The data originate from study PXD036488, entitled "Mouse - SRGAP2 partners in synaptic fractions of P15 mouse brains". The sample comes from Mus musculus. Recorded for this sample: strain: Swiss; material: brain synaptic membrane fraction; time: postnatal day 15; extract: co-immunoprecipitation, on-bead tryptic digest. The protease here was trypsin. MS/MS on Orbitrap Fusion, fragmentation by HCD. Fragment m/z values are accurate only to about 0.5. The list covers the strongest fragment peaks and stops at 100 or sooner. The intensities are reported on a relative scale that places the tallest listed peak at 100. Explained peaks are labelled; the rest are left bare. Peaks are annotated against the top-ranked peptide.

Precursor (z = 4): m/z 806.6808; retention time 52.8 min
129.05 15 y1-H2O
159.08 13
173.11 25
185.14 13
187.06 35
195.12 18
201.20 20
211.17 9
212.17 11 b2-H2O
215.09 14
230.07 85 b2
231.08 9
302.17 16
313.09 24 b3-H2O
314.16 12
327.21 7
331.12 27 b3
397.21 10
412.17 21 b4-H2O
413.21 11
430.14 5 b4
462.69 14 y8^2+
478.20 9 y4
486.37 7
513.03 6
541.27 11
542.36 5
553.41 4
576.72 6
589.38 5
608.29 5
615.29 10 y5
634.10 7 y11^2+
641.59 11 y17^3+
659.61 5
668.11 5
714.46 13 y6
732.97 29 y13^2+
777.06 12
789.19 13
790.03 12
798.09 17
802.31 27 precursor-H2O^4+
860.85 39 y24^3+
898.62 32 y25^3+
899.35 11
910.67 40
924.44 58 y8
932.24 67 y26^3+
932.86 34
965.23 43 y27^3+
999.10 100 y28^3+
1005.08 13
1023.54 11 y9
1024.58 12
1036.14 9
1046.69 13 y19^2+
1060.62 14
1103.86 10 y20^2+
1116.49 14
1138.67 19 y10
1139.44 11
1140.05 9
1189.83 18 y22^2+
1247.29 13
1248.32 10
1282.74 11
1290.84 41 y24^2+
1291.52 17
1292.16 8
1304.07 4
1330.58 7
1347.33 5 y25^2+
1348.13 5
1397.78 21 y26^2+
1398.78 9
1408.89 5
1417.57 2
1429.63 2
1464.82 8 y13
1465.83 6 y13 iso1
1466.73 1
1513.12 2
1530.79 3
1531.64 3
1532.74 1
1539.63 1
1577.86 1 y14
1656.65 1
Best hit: TQTVTISDTANAVKSEIPTKDVPIVHTETK, probability 0.99
Modifications: none
Bonds covered: 18 of 29
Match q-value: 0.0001
From protein: Protein 4.1 (Epb41, P48193)
Position in protein: 728-757